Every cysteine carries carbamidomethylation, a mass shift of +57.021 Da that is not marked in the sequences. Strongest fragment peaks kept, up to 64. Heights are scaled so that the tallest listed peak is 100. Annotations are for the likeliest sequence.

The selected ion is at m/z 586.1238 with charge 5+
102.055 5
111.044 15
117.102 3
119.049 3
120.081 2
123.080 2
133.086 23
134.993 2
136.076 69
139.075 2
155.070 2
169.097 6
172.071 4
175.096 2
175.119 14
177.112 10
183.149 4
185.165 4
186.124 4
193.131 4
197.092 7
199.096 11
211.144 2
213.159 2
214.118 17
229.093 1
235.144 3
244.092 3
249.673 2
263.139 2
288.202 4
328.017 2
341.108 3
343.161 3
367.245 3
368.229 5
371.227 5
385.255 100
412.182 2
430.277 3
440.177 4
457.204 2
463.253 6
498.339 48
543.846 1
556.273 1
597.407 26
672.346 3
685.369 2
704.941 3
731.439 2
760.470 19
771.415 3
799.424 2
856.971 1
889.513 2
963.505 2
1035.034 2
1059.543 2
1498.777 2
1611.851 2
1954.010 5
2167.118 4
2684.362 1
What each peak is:
- 175.119: y1
- 288.202: y2
- 385.255: y3
- 193.131: y3++
- 498.339: y4
- 249.673: y4++
- 597.407: y5
- 760.470: y6
- 889.513: y7
- 214.118: b2
- 457.204: b5
- 556.273: b6
- 2167.118: b20
- 367.245: y3-H2O
- 368.229: y3-NH3
- 197.092: b2-NH3
- 440.177: b5-NH3
- 186.124: a2
- 172.071: internal NG
- 183.149: internal LP-CO
- 185.165: internal VL-CO
- 211.144: internal LP
- 213.159: internal VL
- 229.093: internal NGG
- 235.144: internal YV-CO
- 244.092: internal EN
- 263.139: internal YV
- 343.161: internal GGEV
- 102.055: Imm-E
- 136.076: Imm-Y
Peptide call: VNGGEVLSTHIIARPHENLEYVLPIR
Probability correct: 0.90
Competing matches: none close
PTMs: none
Molecular formula: C131H212N38O38
Theoretical neutral mass: 2925.5825 Da
Precursor error: +0.0 ppm
Bonds covered: 10 of 25
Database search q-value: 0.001
Protein: Carboxysome shell protein CcmK2 (ccmK2, P72761)
Taxon: Synechocystis sp.
Stretches of unproven order: V1-N2, G3-E5, L7-L19

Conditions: The sample originates from Synechocystis sp. PCC 6803. Recorded for this sample: strain: PCC 6803; material: cells; genotype: wild type with plasmid pVZ322S expressing Slr1079-3xFLAG; treatment: bait: Slr1079-3xFLAG; time: 24 h after rhamnose induction; medium: CD medium (high-density cultivation); extract: anti-FLAG co-immunoprecipitation eluate. Enzyme: trypsin. The data come from Q Exactive HF. Fragment peaks have been charge-reduced to 1+ wherever their charge could be determined.